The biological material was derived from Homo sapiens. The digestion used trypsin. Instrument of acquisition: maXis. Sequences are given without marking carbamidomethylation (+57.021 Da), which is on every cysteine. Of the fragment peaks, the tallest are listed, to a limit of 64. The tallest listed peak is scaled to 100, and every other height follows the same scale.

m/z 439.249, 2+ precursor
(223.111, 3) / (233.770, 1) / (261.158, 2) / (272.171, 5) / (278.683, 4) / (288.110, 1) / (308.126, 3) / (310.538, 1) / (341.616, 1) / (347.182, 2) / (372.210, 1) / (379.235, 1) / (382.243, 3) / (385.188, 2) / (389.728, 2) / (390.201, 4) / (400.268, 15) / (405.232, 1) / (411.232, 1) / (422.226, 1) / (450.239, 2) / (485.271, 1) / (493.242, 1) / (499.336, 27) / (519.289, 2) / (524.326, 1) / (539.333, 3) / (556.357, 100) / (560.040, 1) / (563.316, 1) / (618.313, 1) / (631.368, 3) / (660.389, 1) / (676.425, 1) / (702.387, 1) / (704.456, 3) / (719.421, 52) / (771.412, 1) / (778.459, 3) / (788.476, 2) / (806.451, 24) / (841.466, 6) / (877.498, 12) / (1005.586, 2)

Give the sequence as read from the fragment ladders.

Precursor neutral mass is 876.483 Da (m/z 439.249, charge state 2+).

Starting from water plus a proton (19.018), the y series reads from the C-terminus:
y2 272.171: +253.153 = a mass that would fit P + R
y3 400.268: +128.097 = K
y4 499.336: +99.068 = V
y5 556.357: +57.021 = G
y6 719.421: +163.064 = Y
y7 806.451: +87.030 = S
MH+ - last y ion: 71.04 = A

Sequence with mass gaps: ASYGVK<gap 253.153>.

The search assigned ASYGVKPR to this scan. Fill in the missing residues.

PR accounts for the 253.153 gap (calc. 253.154).
Peptide mass: 876.482 Da (calculated).

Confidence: confident, 99%
Ion assignments: 272.171 = y2, 278.683 = y5 2+, 308.126 = SYG internal, 382.243 = GVKP internal, 400.268 = y3, 499.336 = y4, 539.333 = y5-NH3, 556.357 = y5, 702.387 = y6-NH3, 719.421 = y6, 806.451 = y7